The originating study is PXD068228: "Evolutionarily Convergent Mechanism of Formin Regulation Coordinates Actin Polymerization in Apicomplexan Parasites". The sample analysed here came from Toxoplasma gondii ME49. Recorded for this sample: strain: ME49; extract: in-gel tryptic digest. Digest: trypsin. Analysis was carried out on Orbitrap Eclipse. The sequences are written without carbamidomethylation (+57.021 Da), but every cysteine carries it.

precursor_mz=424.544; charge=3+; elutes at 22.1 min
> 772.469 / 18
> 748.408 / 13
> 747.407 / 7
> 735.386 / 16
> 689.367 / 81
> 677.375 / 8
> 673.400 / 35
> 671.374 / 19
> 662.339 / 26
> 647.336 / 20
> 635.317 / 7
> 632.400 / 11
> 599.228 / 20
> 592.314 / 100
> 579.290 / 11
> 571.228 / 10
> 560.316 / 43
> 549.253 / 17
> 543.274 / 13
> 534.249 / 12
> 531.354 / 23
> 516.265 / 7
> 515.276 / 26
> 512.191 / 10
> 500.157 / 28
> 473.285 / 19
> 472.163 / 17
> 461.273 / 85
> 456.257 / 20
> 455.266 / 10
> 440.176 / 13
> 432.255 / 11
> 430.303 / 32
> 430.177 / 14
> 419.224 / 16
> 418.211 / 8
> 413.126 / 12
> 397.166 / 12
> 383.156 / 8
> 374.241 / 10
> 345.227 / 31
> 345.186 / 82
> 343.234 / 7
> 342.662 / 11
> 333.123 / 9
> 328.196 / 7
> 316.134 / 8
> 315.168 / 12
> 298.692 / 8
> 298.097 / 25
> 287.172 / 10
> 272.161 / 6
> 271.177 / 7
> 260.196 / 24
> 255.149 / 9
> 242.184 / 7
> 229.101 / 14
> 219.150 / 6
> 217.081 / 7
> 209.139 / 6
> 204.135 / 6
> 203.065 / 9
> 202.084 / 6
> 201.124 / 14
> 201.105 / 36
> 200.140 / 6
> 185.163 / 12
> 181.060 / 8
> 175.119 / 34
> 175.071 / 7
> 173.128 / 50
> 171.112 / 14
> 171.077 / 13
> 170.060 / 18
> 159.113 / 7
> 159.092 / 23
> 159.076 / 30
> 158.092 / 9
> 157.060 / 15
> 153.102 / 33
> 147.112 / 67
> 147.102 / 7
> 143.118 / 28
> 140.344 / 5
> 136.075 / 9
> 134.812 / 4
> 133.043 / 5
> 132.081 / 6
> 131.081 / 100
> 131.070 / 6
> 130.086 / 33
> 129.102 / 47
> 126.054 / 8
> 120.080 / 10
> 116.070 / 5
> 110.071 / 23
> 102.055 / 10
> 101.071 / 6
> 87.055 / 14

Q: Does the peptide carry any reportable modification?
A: No, nothing to report.

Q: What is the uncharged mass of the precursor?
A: M = (m/z − 1.00728) × 3 = 1270.610 Da.

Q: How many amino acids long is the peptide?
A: A total of 11 residues.

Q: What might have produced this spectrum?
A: SDCHVLSQGIR - high, 99%

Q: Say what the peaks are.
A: 175.119 y1 +R | 345.227 y3 +GI | 473.285 y4 +Q | 560.316 y5 +S | 673.400 y6 +L | 772.469 y7 +V | 455.266 y8^2 +H | 203.065 b2 +SD | 500.157 b4 +CH | 599.228 b5 +V | 549.253 b10^2 | 158.092 y1-NH3 | 271.177 y2-NH3 | 328.196 y3-NH3 | 456.257 y4-NH3 | 175.071 a2 | 472.163 a4 | 571.228 a5 | 101.071 Imm-Q | 110.071 Imm-H | 133.043 Imm-C(cam)
Apparently also in the isolation window: SAPMSGGIK, charge 2, m/z 424.22; its peaks: 147.112 y1 | 159.076 b2 | 260.196 y2 | 374.241 y4 | 461.273 y5 | 592.314 y6 | 689.367 y7